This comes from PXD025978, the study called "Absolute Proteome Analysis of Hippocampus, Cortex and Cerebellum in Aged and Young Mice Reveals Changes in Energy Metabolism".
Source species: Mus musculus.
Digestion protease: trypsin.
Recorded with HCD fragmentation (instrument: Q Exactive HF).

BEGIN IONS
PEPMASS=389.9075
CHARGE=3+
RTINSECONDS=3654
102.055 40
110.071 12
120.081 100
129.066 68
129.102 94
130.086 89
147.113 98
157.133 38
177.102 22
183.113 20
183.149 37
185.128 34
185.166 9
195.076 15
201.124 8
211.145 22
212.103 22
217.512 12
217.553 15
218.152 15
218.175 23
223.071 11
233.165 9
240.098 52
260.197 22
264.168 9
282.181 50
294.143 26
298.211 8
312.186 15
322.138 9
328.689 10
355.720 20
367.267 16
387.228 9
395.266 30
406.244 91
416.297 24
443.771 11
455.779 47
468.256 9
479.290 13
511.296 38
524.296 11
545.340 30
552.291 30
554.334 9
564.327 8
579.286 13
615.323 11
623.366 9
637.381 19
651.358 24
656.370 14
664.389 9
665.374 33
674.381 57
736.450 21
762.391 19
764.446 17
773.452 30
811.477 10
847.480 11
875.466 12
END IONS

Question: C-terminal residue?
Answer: That is lysine (K).

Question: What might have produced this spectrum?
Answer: PLALVEEIRK - 0.99

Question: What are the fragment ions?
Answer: 102.055 immonium E; 129.102 y1-18; 130.086 y1-17; 147.113 y1; 183.149 a2; 211.145 b2; 264.168 b3-18; 282.181 b3; 298.211 int. LAL; 328.689 y5-18^2; 367.267 a4; 387.228 y6^2; 395.266 b4; 416.297 y3; 443.771 y7^2; 479.290 y8^2; 545.340 y4; 656.370 y5-18; 674.381 y5; 773.452 y6

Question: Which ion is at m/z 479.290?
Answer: The ion y8^2 accounts for m/z 479.290: the last 8 residues (ALVEEIRK), charge 2+.

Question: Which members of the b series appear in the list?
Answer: b2, b3 and b4.